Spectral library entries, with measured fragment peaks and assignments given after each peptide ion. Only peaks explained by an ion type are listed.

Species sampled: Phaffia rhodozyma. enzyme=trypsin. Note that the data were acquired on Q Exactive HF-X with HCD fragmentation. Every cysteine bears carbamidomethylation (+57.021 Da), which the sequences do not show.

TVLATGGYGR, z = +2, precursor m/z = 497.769
<pre>
{115.050, 4} (GG internal)
{136.076, 11} (imm. Y)
{157.134, 6} (LA-CO internal)
{158.092, 2} (y1-NH3)
{173.128, 100} (a2)
{175.119, 15} (y1)
{185.128, 8} (LA internal)
{201.123, 56} (b2)
{215.114, 2} (y2-NH3)
{286.176, 2} (LAT internal)
{296.645, 3} (y6-H2O++)
{305.650, 3} (y6++)
{314.207, 12} (b3)
{332.164, 6} (y7-H2O++)
{385.244, 2} (b4)
{388.706, 8} (y8-H2O++)
{395.204, 2} (y3)
{452.224, 5} (y4)
{492.220, 2} (y5-NH3)
{509.247, 23} (y5)
{610.294, 47} (y6)
{663.320, 5} (y7-H2O)
{681.331, 51} (y7)
{776.405, 7} (y8-H2O)
{794.415, 79} (y8)
</pre>
Confidence in the match: firm, 99%

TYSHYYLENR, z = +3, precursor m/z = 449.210
<pre>
{110.071, 35} (imm. H)
{136.076, 71} (imm. Y)
{175.119, 19} (y1)
{237.123, 100} (a2)
{289.161, 41} (y2)
{357.176, 52} (LEN internal)
{370.151, 11} (YSH-H2O internal)
{388.161, 32} (YSH internal)
{418.204, 35} (y3)
{497.740, 33} (y7++)
{531.288, 45} (y4)
{541.256, 25} (y8++)
{622.788, 10} (y9++)
{694.352, 68} (y5)
{857.414, 94} (y6)
</pre>
Confidence in the match: firm, 99%